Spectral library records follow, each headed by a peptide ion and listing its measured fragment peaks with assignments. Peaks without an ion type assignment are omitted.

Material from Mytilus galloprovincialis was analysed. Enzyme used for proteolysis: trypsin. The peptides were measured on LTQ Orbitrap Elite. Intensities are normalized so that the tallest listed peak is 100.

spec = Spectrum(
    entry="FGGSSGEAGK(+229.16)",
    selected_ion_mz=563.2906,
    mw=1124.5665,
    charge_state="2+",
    peaks=[(120.081,77,"immonium F"),(147.077,3,"int(SS-CO)"),(157.061,7,"int(SS-H2O)"),(159.077,3,"int(GE-CO)"),(175.072,3,"int(SS)"),(177.102,15,"a2"),(187.072,7,"int(GE)"),(205.097,39,"b2"),(214.083,10,"int(GSS-H2O)"),(230.171,23,"intact tag"),(232.093,2,"int(GSS)"),(262.119,22,"b3"),(274.105,5,"int(SGE)"),(289.117,13,"int(GGSS)"),(331.141,7,"b4-H2O"),(345.141,2,"int(SGEA)"),(376.277,16,"y1"),(433.298,83,"y2"),(493.208,4,"b6"),(504.335,100,"y3"),(615.367,7,"y4-H2O"),(633.378,23,"y4"),(672.389,5,"y5-H2O"),(690.399,66,"y5"),(759.420,5,"y6-H2O"),(777.431,36,"y6"),(864.462,13,"y7"),(921.488,8,"y8"),(978.506,13,"y9")]
)
Assignment confidence: 99%

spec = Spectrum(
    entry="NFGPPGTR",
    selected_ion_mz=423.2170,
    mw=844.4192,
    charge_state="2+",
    peaks=[(112.087,11,"immonium R-NH3"),(120.081,85,"immonium F"),(158.092,25,"y1-NH3"),(175.119,53,"y1"),(234.124,53,"a2"),(245.092,24,"b2-NH3"),(258.157,8,"y2-H2O"),(262.118,16,"b2"),(316.161,17,"y3-NH3"),(333.189,14,"y3"),(413.214,19,"y4-NH3"),(430.241,77,"y4"),(510.267,14,"y5-NH3"),(527.294,49,"y5"),(567.288,12,"y6-NH3"),(584.315,100,"y6"),(731.381,6,"y7")]
)
Assignment confidence: 99%